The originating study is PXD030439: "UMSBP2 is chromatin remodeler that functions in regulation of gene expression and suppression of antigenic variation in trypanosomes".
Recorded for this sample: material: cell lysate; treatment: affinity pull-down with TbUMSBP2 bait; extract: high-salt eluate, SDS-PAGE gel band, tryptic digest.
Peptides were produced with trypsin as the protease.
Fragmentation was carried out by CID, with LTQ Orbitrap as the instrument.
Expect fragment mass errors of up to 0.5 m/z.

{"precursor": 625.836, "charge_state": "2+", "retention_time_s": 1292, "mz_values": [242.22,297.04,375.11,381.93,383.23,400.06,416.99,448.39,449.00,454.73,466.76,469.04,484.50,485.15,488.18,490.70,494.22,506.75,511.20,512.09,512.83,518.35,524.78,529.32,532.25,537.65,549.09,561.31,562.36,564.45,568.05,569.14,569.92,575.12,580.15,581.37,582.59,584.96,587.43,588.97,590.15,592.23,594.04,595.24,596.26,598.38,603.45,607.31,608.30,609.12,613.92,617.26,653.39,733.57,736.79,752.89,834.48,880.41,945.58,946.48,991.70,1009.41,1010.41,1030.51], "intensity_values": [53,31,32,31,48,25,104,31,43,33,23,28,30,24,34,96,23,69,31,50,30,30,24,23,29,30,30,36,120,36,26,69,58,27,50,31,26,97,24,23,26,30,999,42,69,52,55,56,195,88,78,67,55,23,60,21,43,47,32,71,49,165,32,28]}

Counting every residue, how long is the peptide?
Residues: 10.

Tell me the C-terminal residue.
R = arginine.

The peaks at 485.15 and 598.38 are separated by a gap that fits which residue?
The match is leucine or isoleucine (L/I): gap 113.23, residue mass 113.08.

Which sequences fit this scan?
IKENLAM(+15.99)M(+15.99)IR
Confidence: 99%

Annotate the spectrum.
y_8	1009.41
b_8-NH3	946.48
y_5	653.39
b_2	242.22
b_5	598.38
y_7	880.41
y_8 isotope	1010.41
b_4	485.15

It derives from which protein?
pyruvate dehydrogenase (acetyl-transferring) (Tb10.389.0890, Q388X3), residues 47 to 56.

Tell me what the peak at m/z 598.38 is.
m/z 598.38 corresponds to b_5, i.e. the first 5 residues (IKENL), charge 1+.